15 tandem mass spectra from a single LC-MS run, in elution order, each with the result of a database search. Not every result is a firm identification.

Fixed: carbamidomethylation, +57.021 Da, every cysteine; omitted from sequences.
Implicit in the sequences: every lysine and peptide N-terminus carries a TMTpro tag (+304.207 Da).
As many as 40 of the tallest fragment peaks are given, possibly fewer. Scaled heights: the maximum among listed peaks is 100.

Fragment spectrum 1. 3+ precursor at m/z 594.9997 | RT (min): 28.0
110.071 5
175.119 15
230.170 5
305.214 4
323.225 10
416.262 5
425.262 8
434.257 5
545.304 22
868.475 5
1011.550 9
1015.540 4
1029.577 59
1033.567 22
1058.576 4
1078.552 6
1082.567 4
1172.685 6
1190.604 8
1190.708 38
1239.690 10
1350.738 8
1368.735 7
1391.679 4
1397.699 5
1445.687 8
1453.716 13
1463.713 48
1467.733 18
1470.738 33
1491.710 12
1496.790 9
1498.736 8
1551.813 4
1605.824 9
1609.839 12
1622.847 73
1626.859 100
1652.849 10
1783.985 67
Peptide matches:
* EAGEKDEQIR | highly likely
Elemental formula: C63[13C]14H129N17[15N]4O26
Precursor mass error: +0.2 ppm
Organism: Rattus norvegicus
Identified fragments:
110.071 5 unassigned
175.119 15 y(1)
230.170 5 unassigned
305.214 4 intact tag
323.225 10 unassigned
416.262 5 y(3)
425.262 8 unassigned
434.257 5 b(1)
545.304 22 y(4)
868.475 5 unassigned
1011.550 9 unassigned
1015.540 4 unassigned
1029.577 59 unassigned
1033.567 22 unassigned
1058.576 4 unassigned
1078.552 6 unassigned
1082.567 4 unassigned
1172.685 6 unassigned
1190.604 8 unassigned
1190.708 38 unassigned
1239.690 10 unassigned
1350.738 8 unassigned
1368.735 7 unassigned
1391.679 4 unassigned
1397.699 5 unassigned
1445.687 8 unassigned
1453.716 13 unassigned
1463.713 48 unassigned
1467.733 18 unassigned
1470.738 33 unassigned
1491.710 12 unassigned
1496.790 9 unassigned
1498.736 8 unassigned
1551.813 4 unassigned
1605.824 9 unassigned
1609.839 12 unassigned
1622.847 73 unassigned
1626.859 100 unassigned
1652.849 10 unassigned
1783.985 67 unassigned

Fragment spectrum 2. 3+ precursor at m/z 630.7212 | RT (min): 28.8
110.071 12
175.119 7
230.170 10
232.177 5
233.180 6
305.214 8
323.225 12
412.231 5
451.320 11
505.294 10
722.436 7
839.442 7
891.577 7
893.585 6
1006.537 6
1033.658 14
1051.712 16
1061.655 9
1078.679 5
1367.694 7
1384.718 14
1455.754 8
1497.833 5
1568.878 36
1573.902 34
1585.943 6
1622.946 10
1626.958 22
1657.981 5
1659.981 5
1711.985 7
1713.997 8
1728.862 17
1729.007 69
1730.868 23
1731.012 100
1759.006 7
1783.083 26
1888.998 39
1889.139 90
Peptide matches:
* SASSTTPAKK | about even
Identified fragments:
110.071 12 unassigned
175.119 7 unassigned
230.170 10 unassigned
232.177 5 unassigned
233.180 6 unassigned
305.214 8 intact tag
323.225 12 unassigned
412.231 5 unassigned
451.320 11 y(1)
505.294 10 unassigned
722.436 7 unassigned
839.442 7 b(6)
891.577 7 unassigned
893.585 6 unassigned
1006.537 6 unassigned
1033.658 14 unassigned
1051.712 16 y(4)
1061.655 9 unassigned
1078.679 5 unassigned
1367.694 7 unassigned
1384.718 14 unassigned
1455.754 8 unassigned
1497.833 5 unassigned
1568.878 36 unassigned
1573.902 34 unassigned
1585.943 6 unassigned
1622.946 10 unassigned
1626.958 22 unassigned
1657.981 5 unassigned
1659.981 5 unassigned
1711.985 7 unassigned
1713.997 8 unassigned
1728.862 17 unassigned
1729.007 69 unassigned
1730.868 23 unassigned
1731.012 100 unassigned
1759.006 7 unassigned
1783.083 26 unassigned
1888.998 39 unassigned
1889.139 90 unassigned

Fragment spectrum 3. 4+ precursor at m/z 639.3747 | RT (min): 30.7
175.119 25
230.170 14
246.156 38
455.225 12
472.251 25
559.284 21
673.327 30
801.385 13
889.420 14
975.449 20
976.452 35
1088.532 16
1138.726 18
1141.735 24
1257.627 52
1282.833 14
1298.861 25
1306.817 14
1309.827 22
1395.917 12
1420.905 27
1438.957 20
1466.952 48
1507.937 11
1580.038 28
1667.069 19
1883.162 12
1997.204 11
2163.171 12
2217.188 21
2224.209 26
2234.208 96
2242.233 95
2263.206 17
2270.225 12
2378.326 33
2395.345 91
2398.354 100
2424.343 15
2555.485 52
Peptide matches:
* KKEPAISSQNSPEAR | almost certain
Elemental formula: C92[13C]21H191N25[15N]6O34
Precursor mass error: +0.0 ppm
Organism: Rattus norvegicus
Identified fragments:
175.119 25 y(1)
230.170 14 unassigned
246.156 38 y(2)
455.225 12 y(4)-NH3
472.251 25 y(4)
559.284 21 y(5)
673.327 30 y(6)
801.385 13 y(7)
889.420 14 unassigned
975.449 20 y(9)
976.452 35 unassigned
1088.532 16 y(10)
1138.726 18 unassigned
1141.735 24 unassigned
1257.627 52 unassigned
1282.833 14 unassigned
1298.861 25 b(3)
1306.817 14 unassigned
1309.827 22 unassigned
1395.917 12 b(4)
1420.905 27 unassigned
1438.957 20 a(5)
1466.952 48 b(5)
1507.937 11 unassigned
1580.038 28 b(6)
1667.069 19 b(7)
1883.162 12 unassigned
1997.204 11 unassigned
2163.171 12 unassigned
2217.188 21 unassigned
2224.209 26 unassigned
2234.208 96 unassigned
2242.233 95 unassigned
2263.206 17 unassigned
2270.225 12 unassigned
2378.326 33 unassigned
2395.345 91 unassigned
2398.354 100 unassigned
2424.343 15 unassigned
2555.485 52 unassigned

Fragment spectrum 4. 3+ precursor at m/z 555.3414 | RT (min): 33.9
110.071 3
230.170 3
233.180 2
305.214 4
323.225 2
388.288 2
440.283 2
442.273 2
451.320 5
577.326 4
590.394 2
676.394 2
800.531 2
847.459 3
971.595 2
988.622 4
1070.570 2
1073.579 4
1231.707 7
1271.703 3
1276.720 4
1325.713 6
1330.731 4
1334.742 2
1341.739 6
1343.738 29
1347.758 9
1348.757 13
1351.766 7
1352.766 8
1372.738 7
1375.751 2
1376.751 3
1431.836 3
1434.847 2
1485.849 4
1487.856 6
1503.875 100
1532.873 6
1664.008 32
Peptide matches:
* GGSAVGGGPLRK | highly likely
Elemental formula: C60[13C]14H128N18[15N]4O20
Precursor mass error: -0.2 ppm
Organism: Rattus norvegicus
Identified fragments:
110.071 3 unassigned
230.170 3 unassigned
233.180 2 unassigned
305.214 4 intact tag
323.225 2 unassigned
388.288 2 unassigned
440.283 2 unassigned
442.273 2 unassigned
451.320 5 y(1)
577.326 4 b(4)
590.394 2 y(2)-NH3
676.394 2 b(5)
800.531 2 y(4)-NH3
847.459 3 b(8)
971.595 2 y(7)-NH3
988.622 4 y(7)
1070.570 2 unassigned
1073.579 4 unassigned
1231.707 7 unassigned
1271.703 3 unassigned
1276.720 4 unassigned
1325.713 6 unassigned
1330.731 4 unassigned
1334.742 2 unassigned
1341.739 6 unassigned
1343.738 29 unassigned
1347.758 9 unassigned
1348.757 13 unassigned
1351.766 7 unassigned
1352.766 8 unassigned
1372.738 7 unassigned
1375.751 2 unassigned
1376.751 3 unassigned
1431.836 3 unassigned
1434.847 2 unassigned
1485.849 4 unassigned
1487.856 6 unassigned
1503.875 100 unassigned
1532.873 6 unassigned
1664.008 32 prec

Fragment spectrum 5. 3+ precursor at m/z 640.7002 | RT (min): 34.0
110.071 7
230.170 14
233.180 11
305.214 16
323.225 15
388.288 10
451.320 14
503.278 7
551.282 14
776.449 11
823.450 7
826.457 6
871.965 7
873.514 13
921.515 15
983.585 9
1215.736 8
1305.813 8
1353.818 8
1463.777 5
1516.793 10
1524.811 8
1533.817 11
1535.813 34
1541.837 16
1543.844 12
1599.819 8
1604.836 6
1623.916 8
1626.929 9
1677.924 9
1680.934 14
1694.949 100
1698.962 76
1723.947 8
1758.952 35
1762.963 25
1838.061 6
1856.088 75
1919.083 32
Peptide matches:
* MDKPQNM[Oxidation]K | highly likely
Elemental formula: C64[13C]21H145N15[15N]6O23S2
Precursor mass error: -0.1 ppm
Organism: Rattus norvegicus
Identified fragments:
110.071 7 unassigned
230.170 14 unassigned
233.180 11 unassigned
305.214 16 intact tag
323.225 15 unassigned
388.288 10 unassigned
451.320 14 y(1)
503.278 7 unassigned
551.282 14 b(2)
776.449 11 unassigned
823.450 7 unassigned
826.457 6 unassigned
871.965 7 unassigned
873.514 13 y(5)-CH4SO
921.515 15 unassigned
983.585 9 b(3)
1215.736 8 unassigned
1305.813 8 y(6)-CH4SO
1353.818 8 unassigned
1463.777 5 unassigned
1516.793 10 unassigned
1524.811 8 unassigned
1533.817 11 unassigned
1535.813 34 unassigned
1541.837 16 unassigned
1543.844 12 unassigned
1599.819 8 unassigned
1604.836 6 unassigned
1623.916 8 unassigned
1626.929 9 unassigned
1677.924 9 unassigned
1680.934 14 unassigned
1694.949 100 unassigned
1698.962 76 unassigned
1723.947 8 unassigned
1758.952 35 unassigned
1762.963 25 unassigned
1838.061 6 unassigned
1856.088 75 unassigned
1919.083 32 unassigned

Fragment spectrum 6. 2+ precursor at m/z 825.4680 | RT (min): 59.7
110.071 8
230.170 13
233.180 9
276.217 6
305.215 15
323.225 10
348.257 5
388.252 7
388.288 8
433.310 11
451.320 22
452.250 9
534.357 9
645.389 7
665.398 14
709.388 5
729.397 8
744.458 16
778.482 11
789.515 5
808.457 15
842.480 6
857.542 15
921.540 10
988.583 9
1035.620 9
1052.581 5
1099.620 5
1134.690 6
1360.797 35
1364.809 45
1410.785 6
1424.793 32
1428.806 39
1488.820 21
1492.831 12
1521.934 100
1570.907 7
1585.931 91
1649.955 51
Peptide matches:
* M[Oxidation]VGTVIMM[Oxidation]K | highly likely
* M[Oxidation]VGTVIM[Oxidation]MK | less likely
Elemental formula: C59[13C]14H130N12[15N]4O19S3
Precursor mass error: +0.2 ppm
Organism: Rattus norvegicus
Identified fragments for the first candidate:
110.071 8 unassigned
230.170 13 unassigned
233.180 9 unassigned
276.217 6 unassigned
305.215 15 intact tag
323.225 10 unassigned
348.257 5 unassigned
388.252 7 unassigned
388.288 8 unassigned
433.310 11 y(1)-H2O
451.320 22 y(1)
452.250 9 b(1)
534.357 9 y(2)-CH4SO
645.389 7 b(4)-CH4SO
665.398 14 y(3)-CH4SO
709.388 5 b(4)
729.397 8 y(3)
744.458 16 b(5)-CH4SO
778.482 11 y(4)-CH4SO
789.515 5 unassigned
808.457 15 b(5)
842.480 6 y(4)
857.542 15 b(6)-CH4SO
921.540 10 b(6)
988.583 9 b(7)-CH4SO
1035.620 9 y(7)-CH4SO
1052.581 5 b(7)
1099.620 5 y(7)
1134.690 6 y(8)-CH4SO
1360.797 35 unassigned
1364.809 45 unassigned
1410.785 6 unassigned
1424.793 32 unassigned
1428.806 39 unassigned
1488.820 21 unassigned
1492.831 12 unassigned
1521.934 100 unassigned
1570.907 7 unassigned
1585.931 91 unassigned
1649.955 51 unassigned

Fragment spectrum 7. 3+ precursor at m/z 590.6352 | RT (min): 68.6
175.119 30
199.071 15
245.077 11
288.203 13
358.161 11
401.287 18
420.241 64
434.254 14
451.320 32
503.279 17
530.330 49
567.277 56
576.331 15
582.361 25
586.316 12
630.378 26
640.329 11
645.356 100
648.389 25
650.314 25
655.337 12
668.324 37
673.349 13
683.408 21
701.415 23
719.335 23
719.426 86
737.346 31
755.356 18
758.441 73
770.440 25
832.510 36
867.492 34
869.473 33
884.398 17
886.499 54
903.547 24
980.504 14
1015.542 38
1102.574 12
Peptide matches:
* DM[Oxidation]TSEQLDEILR | almost certain
Elemental formula: C67[13C]7H125N17[15N]2O28S
Precursor mass error: +0.0 ppm
Organism: Rattus norvegicus
Identified fragments:
175.119 30 y(1)
199.071 15 unassigned
245.077 11 int DE
288.203 13 y(2)
358.161 11 int LDE
401.287 18 y(3)
420.241 64 b(1)
434.254 14 unassigned
451.320 32 unassigned
503.279 17 b(2)-CH4SO
530.330 49 y(4)
567.277 56 b(2)
576.331 15 unassigned
582.361 25 unassigned
586.316 12 unassigned
630.378 26 unassigned
640.329 11 a(3)
645.356 100 y(5)
648.389 25 unassigned
650.314 25 b(3)-H2O
655.337 12 unassigned
668.324 37 b(3)
673.349 13 unassigned
683.408 21 unassigned
701.415 23 unassigned
719.335 23 unassigned
719.426 86 unassigned
737.346 31 b(4)-H2O
755.356 18 b(4)
758.441 73 y(6)
770.440 25 unassigned
832.510 36 unassigned
867.492 34 unassigned
869.473 33 y(7)-NH3
884.398 17 b(5)
886.499 54 y(7)
903.547 24 unassigned
980.504 14 unassigned
1015.542 38 y(8)
1102.574 12 y(9)

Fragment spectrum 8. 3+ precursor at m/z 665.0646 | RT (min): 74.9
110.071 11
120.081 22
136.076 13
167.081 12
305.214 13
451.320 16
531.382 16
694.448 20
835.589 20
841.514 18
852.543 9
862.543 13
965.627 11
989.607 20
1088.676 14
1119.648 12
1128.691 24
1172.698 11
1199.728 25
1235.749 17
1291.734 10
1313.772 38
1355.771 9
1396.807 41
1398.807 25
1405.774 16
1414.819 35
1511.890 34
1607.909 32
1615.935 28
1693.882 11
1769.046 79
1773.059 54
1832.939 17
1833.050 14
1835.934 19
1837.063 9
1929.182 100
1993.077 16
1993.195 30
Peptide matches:
* IIYFVTM[Oxidation]TKPR | highly likely
Elemental formula: C81[13C]14H155N17[15N]4O22S
Precursor mass error: -0.4 ppm
Identified fragments:
110.071 11 unassigned
120.081 22 imm F
136.076 13 imm Y
167.081 12 unassigned
305.214 13 intact tag
451.320 16 unassigned
531.382 16 b(2)
694.448 20 b(3)
835.589 20 unassigned
841.514 18 b(4)
852.543 9 unassigned
862.543 13 unassigned
965.627 11 unassigned
989.607 20 y(6)-CH4SO
1088.676 14 y(7)-CH4SO
1119.648 12 unassigned
1128.691 24 unassigned
1172.698 11 unassigned
1199.728 25 unassigned
1235.749 17 y(8)-CH4SO
1291.734 10 unassigned
1313.772 38 unassigned
1355.771 9 unassigned
1396.807 41 unassigned
1398.807 25 y(9)-CH4SO
1405.774 16 unassigned
1414.819 35 unassigned
1511.890 34 y(10)-CH4SO
1607.909 32 unassigned
1615.935 28 unassigned
1693.882 11 unassigned
1769.046 79 unassigned
1773.059 54 unassigned
1832.939 17 unassigned
1833.050 14 unassigned
1835.934 19 unassigned
1837.063 9 unassigned
1929.182 100 unassigned
1993.077 16 unassigned
1993.195 30 unassigned

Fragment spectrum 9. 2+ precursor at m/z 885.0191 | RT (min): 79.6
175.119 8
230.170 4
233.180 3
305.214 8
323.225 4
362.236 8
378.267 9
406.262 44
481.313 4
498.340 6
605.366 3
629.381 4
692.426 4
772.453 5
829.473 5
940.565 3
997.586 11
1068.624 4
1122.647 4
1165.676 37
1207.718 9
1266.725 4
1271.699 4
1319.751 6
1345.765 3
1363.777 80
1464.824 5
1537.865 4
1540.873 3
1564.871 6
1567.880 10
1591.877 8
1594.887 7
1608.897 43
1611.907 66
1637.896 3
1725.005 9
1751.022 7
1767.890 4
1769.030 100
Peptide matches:
* TPTPAGPTIMPLIR | almost certain
Elemental formula: C74[13C]7H138N18[15N]2O21S
Precursor mass error: -0.3 ppm
Identified fragments:
175.119 8 y(1)
230.170 4 unassigned
233.180 3 unassigned
305.214 8 intact tag
323.225 4 unassigned
362.236 8 unassigned
378.267 9 a(1)
406.262 44 b(1)
481.313 4 y(4)-NH3
498.340 6 y(4)
605.366 3 unassigned
629.381 4 y(5)
692.426 4 unassigned
772.453 5 b(5)
829.473 5 b(6)
940.565 3 y(8)
997.586 11 y(9)
1068.624 4 y(10)
1122.647 4 b(9)-H2O
1165.676 37 y(11)
1207.718 9 unassigned
1266.725 4 y(12)
1271.699 4 b(10)
1319.751 6 unassigned
1345.765 3 y(13)-H2O
1363.777 80 y(13)
1464.824 5 unassigned
1537.865 4 unassigned
1540.873 3 unassigned
1564.871 6 unassigned
1567.880 10 unassigned
1591.877 8 unassigned
1594.887 7 unassigned
1608.897 43 unassigned
1611.907 66 unassigned
1637.896 3 unassigned
1725.005 9 unassigned
1751.022 7 unassigned
1767.890 4 unassigned
1769.030 100 prec

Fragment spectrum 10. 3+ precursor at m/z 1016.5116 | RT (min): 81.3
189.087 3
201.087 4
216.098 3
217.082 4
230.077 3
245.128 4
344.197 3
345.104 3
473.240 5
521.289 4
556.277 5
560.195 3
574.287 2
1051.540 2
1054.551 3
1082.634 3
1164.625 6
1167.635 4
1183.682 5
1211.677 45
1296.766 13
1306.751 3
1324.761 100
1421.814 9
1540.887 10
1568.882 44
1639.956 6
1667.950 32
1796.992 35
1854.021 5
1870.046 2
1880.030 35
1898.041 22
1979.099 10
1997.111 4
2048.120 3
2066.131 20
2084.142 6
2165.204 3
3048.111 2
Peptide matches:
* TDKEEIPFVETVSVNDDNTSEA | almost certain
Elemental formula: C118[13C]14H209N27[15N]4O50
Precursor mass error: +0.5 ppm
Organism: Rattus norvegicus
Identified fragments:
189.087 3 int TS
201.087 4 y(2)-H2O
216.098 3 int NT
217.082 4 int SE
230.077 3 int ND
245.128 4 int PF
344.197 3 int PFV
345.104 3 int NDD
473.240 5 int PFVE
521.289 4 b(2)
556.277 5 unassigned
560.195 3 unassigned
574.287 2 int PFVET
1051.540 2 unassigned
1054.551 3 unassigned
1082.634 3 b(4)
1164.625 6 unassigned
1167.635 4 unassigned
1183.682 5 a(5)
1211.677 45 b(5)
1296.766 13 a(6)
1306.751 3 b(6)-H2O
1324.761 100 b(6)
1421.814 9 b(7)
1540.887 10 a(8)
1568.882 44 b(8)
1639.956 6 a(9)
1667.950 32 b(9)
1796.992 35 b(10)
1854.021 5 unassigned
1870.046 2 a(11)
1880.030 35 b(11)-H2O
1898.041 22 b(11)
1979.099 10 b(12)-H2O
1997.111 4 b(12)
2048.120 3 unassigned
2066.131 20 b(13)-H2O
2084.142 6 b(13)
2165.204 3 b(14)-H2O
3048.111 2 unassigned

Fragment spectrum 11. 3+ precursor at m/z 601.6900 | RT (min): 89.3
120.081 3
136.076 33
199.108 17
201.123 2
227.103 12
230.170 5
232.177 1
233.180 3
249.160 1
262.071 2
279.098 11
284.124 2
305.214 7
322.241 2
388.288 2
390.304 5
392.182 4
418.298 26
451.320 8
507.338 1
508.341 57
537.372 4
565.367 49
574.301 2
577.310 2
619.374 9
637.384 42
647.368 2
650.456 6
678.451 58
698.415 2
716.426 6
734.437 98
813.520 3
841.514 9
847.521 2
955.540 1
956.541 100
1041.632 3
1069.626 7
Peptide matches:
* LFLYDLPEGK | almost certain
Elemental formula: C74[13C]14H137N13[15N]4O22
Precursor mass error: +0.4 ppm
Organism: Rattus norvegicus
Identified fragments:
120.081 3 imm F
136.076 33 imm Y
199.108 17 int PE-CO
201.123 2 unassigned
227.103 12 int PE
230.170 5 unassigned
232.177 1 unassigned
233.180 3 unassigned
249.160 1 unassigned
262.071 2 unassigned
279.098 11 int YD
284.124 2 int PEG
305.214 7 intact tag
322.241 2 unassigned
388.288 2 unassigned
390.304 5 a(1)
392.182 4 int LYD
418.298 26 b(1)
451.320 8 y(1)
507.338 1 unassigned
508.341 57 y(2)
537.372 4 a(2)
565.367 49 b(2)
574.301 2 unassigned
577.310 2 unassigned
619.374 9 y(3)-H2O
637.384 42 y(3)
647.368 2 unassigned
650.456 6 a(3)
678.451 58 b(3)
698.415 2 unassigned
716.426 6 y(4)-H2O
734.437 98 y(4)
813.520 3 a(4)
841.514 9 b(4)
847.521 2 y(5)
955.540 1 unassigned
956.541 100 b(5)
1041.632 3 a(6)
1069.626 7 b(6)

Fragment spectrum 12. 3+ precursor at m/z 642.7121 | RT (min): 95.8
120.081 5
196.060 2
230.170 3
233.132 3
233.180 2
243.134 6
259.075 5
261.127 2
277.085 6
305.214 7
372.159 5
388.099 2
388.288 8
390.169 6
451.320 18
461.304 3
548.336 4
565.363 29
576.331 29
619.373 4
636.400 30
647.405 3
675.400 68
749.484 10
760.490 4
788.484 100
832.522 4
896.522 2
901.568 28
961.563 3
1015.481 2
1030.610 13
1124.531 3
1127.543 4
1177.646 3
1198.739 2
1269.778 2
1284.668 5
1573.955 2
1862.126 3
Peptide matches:
* GVDVIIEM[Oxidation]LANK | almost certain
Elemental formula: C73[13C]14H150N16[15N]4O25S
Precursor mass error: -0.4 ppm
Organism: Rattus norvegicus
Identified fragments:
120.081 5 unassigned
196.060 2 unassigned
230.170 3 unassigned
233.132 3 int M[Oxidation]L-CO
233.180 2 unassigned
243.134 6 int IE
259.075 5 int EM[Oxidation]-H2O
261.127 2 int M[Oxidation]L
277.085 6 int EM[Oxidation]
305.214 7 intact tag
372.159 5 int IEM[Oxidation]-H2O
388.099 2 unassigned
388.288 8 unassigned
390.169 6 int IEM[Oxidation]
451.320 18 y(1)
461.304 3 b(2)
548.336 4 a(3)
565.363 29 y(2)
576.331 29 b(3)
619.373 4 y(3)-NH3
636.400 30 y(3)
647.405 3 a(4)
675.400 68 b(4)
749.484 10 y(4)
760.490 4 a(5)
788.484 100 b(5)
832.522 4 y(5)-CH4SO
896.522 2 y(5)
901.568 28 b(6)
961.563 3 y(6)-CH4SO
1015.481 2 unassigned
1030.610 13 b(7)
1124.531 3 unassigned
1127.543 4 unassigned
1177.646 3 b(8)
1198.739 2 unassigned
1269.778 2 unassigned
1284.668 5 unassigned
1573.955 2 unassigned
1862.126 3 unassigned

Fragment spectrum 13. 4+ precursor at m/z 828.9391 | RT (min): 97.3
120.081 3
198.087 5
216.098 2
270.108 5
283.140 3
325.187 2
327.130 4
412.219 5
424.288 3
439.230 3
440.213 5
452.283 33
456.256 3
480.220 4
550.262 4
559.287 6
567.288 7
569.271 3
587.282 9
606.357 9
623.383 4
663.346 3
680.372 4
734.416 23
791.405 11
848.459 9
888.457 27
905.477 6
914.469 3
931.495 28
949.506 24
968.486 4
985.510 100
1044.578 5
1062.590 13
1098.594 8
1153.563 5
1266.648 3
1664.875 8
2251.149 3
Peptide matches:
* FPGQNTLPGDGLFPLNNQLPPPSSTFPR | highly likely
Elemental formula: C146[13C]7H231N37[15N]2O43
Precursor mass error: +0.3 ppm
Organism: Rattus norvegicus
Identified fragments:
120.081 3 imm F
198.087 5 int NT-H2O
216.098 2 int NT
270.108 5 int PGD
283.140 3 int PGQ
325.187 2 int PLN
327.130 4 int PGDG
412.219 5 unassigned
424.288 3 a(1)
439.230 3 int PLNN
440.213 5 int PGDGL
452.283 33 b(1)
456.256 3 unassigned
480.220 4 unassigned
550.262 4 unassigned
559.287 6 unassigned
567.288 7 int PLNNQ
569.271 3 unassigned
587.282 9 int PGDGLF
606.357 9 b(3)
623.383 4 unassigned
663.346 3 unassigned
680.372 4 int PLNNQL
734.416 23 b(4)
791.405 11 y(7)
848.459 9 b(5)
888.457 27 y(8)
905.477 6 unassigned
914.469 3 unassigned
931.495 28 b(6)-H2O
949.506 24 b(6)
968.486 4 y(9)-NH3
985.510 100 y(9)
1044.578 5 b(7)-H2O
1062.590 13 b(7)
1098.594 8 y(10)
1153.563 5 unassigned
1266.648 3 unassigned
1664.875 8 y(15)
2251.149 3 y(21)

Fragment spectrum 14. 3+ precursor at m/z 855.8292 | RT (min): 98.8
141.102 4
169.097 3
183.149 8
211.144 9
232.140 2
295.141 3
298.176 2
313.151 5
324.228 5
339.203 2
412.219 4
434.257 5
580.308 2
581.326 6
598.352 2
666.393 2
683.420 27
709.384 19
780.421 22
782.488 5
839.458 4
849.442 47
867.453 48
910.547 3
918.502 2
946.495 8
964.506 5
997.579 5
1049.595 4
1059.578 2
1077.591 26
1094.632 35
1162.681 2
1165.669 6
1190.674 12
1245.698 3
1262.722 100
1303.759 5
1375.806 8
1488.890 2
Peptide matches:
* EFQASPLLLPAPSQVPQLLGR | almost certain
Elemental formula: C112[13C]7H194N28[15N]2O32
Precursor mass error: +0.3 ppm
Organism: Rattus norvegicus
Identified fragments:
141.102 4 int PA-CO
169.097 3 int PA
183.149 8 int PL-CO
211.144 9 int PL
232.140 2 y(2)
295.141 3 int PSQ-H2O
298.176 2 int SPL
313.151 5 int PSQ
324.228 5 int PLL
339.203 2 int PQL
412.219 4 int PSQV
434.257 5 b(1)
580.308 2 int PAPSQV
581.326 6 b(2)
598.352 2 unassigned
666.393 2 y(6)-NH3
683.420 27 y(6)
709.384 19 b(3)
780.421 22 b(4)
782.488 5 y(7)
839.458 4 a(5)
849.442 47 b(5)-H2O
867.453 48 b(5)
910.547 3 y(8)
918.502 2 unassigned
946.495 8 b(6)-H2O
964.506 5 b(6)
997.579 5 y(9)
1049.595 4 a(7)
1059.578 2 b(7)-H2O
1077.591 26 b(7)
1094.632 35 y(10)
1162.681 2 a(8)
1165.669 6 y(11)
1190.674 12 b(8)
1245.698 3 y(12)-NH3
1262.722 100 y(12)
1303.759 5 b(9)
1375.806 8 y(13)
1488.890 2 y(14)

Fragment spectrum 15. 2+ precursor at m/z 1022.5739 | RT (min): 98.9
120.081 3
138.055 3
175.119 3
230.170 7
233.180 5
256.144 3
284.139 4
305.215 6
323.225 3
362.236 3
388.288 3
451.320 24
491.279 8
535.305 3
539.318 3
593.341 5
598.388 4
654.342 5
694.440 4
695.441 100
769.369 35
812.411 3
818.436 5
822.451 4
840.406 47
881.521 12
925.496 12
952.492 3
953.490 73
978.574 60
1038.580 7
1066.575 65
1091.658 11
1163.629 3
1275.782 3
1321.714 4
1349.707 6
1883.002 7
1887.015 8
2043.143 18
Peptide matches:
* GEYDALLPWPFK | almost certain
Elemental formula: C87[13C]14H148N16[15N]4O24
Precursor mass error: +0.3 ppm
Organism: Rattus norvegicus
Identified fragments:
120.081 3 imm F
138.055 3 unassigned
175.119 3 unassigned
230.170 7 unassigned
233.180 5 unassigned
256.144 3 int PW-CO
284.139 4 int PW
305.215 6 intact tag
323.225 3 unassigned
362.236 3 b(1)
388.288 3 unassigned
451.320 24 y(1)
491.279 8 b(2)
535.305 3 unassigned
539.318 3 unassigned
593.341 5 unassigned
598.388 4 y(2)
654.342 5 b(3)
694.440 4 unassigned
695.441 100 y(3)
769.369 35 b(4)
812.411 3 a(5)
818.436 5 unassigned
822.451 4 unassigned
840.406 47 b(5)
881.521 12 y(4)
925.496 12 a(6)
952.492 3 unassigned
953.490 73 b(6)
978.574 60 y(5)
1038.580 7 a(7)
1066.575 65 b(7)
1091.658 11 y(6)
1163.629 3 b(8)
1275.782 3 y(8)
1321.714 4 a(9)
1349.707 6 b(9)
1883.002 7 unassigned
1887.015 8 unassigned
2043.143 18 unassigned

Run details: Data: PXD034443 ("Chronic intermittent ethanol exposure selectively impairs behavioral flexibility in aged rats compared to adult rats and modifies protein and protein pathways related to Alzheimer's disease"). Origin (species): Rattus norvegicus. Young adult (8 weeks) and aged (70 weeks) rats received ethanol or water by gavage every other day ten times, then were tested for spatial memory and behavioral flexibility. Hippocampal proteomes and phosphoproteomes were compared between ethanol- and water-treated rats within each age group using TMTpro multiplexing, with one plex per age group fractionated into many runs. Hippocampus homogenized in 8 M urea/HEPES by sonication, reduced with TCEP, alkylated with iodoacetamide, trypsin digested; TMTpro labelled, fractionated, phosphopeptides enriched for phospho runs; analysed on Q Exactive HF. Sample details: material: hippocampus; time: aged (70 weeks old at start); tmt mix: ethanol gavage and water gavage rats; fraction: 13. The protease here was trypsin. Recorded on Q Exactive HF.